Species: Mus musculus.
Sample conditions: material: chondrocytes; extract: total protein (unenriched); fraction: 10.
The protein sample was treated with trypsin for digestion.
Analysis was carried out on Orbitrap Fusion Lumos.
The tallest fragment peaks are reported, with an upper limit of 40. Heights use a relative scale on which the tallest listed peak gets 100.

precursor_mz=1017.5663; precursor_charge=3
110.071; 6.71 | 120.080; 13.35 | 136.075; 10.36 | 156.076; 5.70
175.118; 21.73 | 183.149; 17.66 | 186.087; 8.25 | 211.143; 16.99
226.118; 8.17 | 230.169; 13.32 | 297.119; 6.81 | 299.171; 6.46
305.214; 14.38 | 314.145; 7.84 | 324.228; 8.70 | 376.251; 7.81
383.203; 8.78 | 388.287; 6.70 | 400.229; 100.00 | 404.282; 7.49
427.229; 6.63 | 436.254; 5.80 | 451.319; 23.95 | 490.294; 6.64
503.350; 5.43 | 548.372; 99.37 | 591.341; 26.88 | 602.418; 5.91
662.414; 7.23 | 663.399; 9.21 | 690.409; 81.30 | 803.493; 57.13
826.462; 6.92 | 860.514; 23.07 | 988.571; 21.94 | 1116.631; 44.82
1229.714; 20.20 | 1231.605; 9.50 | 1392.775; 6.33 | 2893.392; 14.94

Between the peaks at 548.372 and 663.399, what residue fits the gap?
The difference is 115.027, which corresponds to aspartate (D), residue mass 115.027.

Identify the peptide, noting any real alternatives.
  (+304.21)-ANTVLGQQIYFPIIFSQYDPK(+304.21), 99%

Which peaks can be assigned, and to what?
451.32 y1 | 548.37 y2 | 663.40 y3 | 826.46 y4 | 376.25 b1 | 490.29 b2 | 591.34 b3 | 690.41 b4 | 803.49 b5 | 860.51 b6 | 988.57 b7 | 1116.63 b8 | 1229.71 b9 | 1392.78 b10 | 662.41 a4 | 183.15 int(PI-28) | 186.09 int(GQ) | 211.14 int(PI) | 299.17 int(LGQ) | 314.15 int(GQQ) | 324.23 int(PII) | 427.23 int(LGQQ) | 120.08 Imm-F | 136.08 Imm-Y | 305.21 cleaved tag

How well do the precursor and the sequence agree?
Computed m/z 1017.5664, giving -0.1 ppm error.

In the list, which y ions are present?
y1, y2, y3 and y4.